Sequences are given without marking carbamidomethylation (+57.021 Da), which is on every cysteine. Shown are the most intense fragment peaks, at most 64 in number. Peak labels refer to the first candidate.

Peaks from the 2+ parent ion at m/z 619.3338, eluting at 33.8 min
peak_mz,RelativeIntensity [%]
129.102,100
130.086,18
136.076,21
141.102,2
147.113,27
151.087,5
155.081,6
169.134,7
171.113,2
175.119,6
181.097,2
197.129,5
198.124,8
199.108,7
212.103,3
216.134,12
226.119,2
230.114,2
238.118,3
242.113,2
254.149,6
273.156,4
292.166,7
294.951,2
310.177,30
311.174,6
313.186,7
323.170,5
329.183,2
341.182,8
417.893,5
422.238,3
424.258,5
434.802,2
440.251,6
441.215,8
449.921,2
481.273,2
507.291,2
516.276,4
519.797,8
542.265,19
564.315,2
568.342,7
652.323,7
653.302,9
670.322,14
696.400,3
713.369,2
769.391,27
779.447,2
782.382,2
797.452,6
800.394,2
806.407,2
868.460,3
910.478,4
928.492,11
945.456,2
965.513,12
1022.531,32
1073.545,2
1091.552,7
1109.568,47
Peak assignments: 147.113 y1 +K, 310.177 y2 +Y, 441.215 y3 +M, 542.265 y4 +T, 670.322 y5 +Q, 769.391 y6 +V, 868.460 y7 +V, 965.513 y8 +P, 1022.531 y9 +G, 1109.568 y10 +S, 216.134 b2 +KS, 273.156 b3 +G, 568.342 b6 +PVV, 696.400 b7 +Q, 797.452 b8 +T, 928.492 b9 +M, 1091.552 b10 +Y, 129.102 y1-H2O, 130.086 y1-NH3, 292.166 y2-H2O, 653.302 y5-NH3, 198.124 b2-H2O, 199.108 b2-NH3, 779.447 b8-H2O, 910.478 b9-H2O, 1073.545 b10-H2O, 155.081 int(GP), 169.134 int(PV-CO), 197.129 int(PV), 212.103 int(QT-H2O), 230.114 int(QT), 242.113 int(SGP), 254.149 int(GPV), 329.183 int(VQT), 341.182 int(SGPV), 424.258 int(PVVQ), 136.076 imm. Y
Possible identities:
1. KSGPVVQTMYK (near certain)
Formula: C55H92N14O16S | Calculated monoisotopic mass: 1236.6536 Da | Share of listed intensity explained: 84% | Bonds covered: 10 of 10 | Precursor neutral mass: 1236.653 Da | Order taken from the database: none

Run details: Species sampled: Homo sapiens. How were the ions fragmented? By HCD.